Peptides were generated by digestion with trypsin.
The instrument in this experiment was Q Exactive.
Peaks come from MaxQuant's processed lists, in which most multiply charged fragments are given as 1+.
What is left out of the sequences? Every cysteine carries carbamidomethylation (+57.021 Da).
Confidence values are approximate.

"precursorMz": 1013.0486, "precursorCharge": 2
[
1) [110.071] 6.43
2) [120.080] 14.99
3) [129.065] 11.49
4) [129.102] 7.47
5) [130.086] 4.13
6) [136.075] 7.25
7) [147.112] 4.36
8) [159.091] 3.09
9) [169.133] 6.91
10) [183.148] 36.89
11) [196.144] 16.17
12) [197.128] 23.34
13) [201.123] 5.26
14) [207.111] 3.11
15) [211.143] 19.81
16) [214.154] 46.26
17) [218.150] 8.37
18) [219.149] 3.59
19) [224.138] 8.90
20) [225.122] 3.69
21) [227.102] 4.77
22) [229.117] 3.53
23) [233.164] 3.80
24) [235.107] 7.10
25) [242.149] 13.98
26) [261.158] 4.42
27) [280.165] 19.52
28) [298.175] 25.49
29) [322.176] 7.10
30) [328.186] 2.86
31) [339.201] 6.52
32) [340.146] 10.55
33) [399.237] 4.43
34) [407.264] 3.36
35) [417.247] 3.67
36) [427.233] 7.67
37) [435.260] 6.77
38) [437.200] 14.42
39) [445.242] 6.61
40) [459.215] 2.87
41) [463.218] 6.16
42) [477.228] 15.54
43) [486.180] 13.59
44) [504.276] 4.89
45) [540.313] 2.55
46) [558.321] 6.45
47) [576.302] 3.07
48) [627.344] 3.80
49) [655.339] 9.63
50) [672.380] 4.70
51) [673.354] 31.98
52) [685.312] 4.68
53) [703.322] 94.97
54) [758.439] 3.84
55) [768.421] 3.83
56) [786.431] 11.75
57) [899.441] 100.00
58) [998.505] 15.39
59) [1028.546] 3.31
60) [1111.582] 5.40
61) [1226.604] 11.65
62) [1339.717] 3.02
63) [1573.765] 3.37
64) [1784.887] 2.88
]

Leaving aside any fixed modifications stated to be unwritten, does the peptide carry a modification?
No.

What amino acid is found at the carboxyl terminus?
K = lysine.

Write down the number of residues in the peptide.
Length: 19 residues.

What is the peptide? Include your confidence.
QIPISFLDLVPVPEGSDAK (confidence 99%)

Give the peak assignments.
imm(F) (120.080); y1-H2O (129.102); y1-NH3 (130.086); y1 (147.112); int VP-CO (169.133); int IP-CO (183.148); int VP (197.128); y2-NH3 (201.123); int SF-CO (207.111); int IP (211.143); a2 (214.154); y2 (218.150); b2-H2O (224.138); b2-NH3 (225.122); int PE (227.102); int LD (229.117); int FL-CO (233.164); int SF (235.107); b2 (242.149); int FL (261.158); int PIS-H2O (280.165); int PIS (298.175); b3-NH3 (322.176); int DLV (328.186); b3 (339.201); b4-NH3 (435.260); int PISF (445.242); y5-H2O (459.215); int SFLD (463.218); y5 (477.228); int PEGSD (486.180); int PISFLD (673.354); y7-H2O (685.312); y7 (703.322); y9 (899.441); y10 (998.505); y11 (1111.582); y13 (1339.717)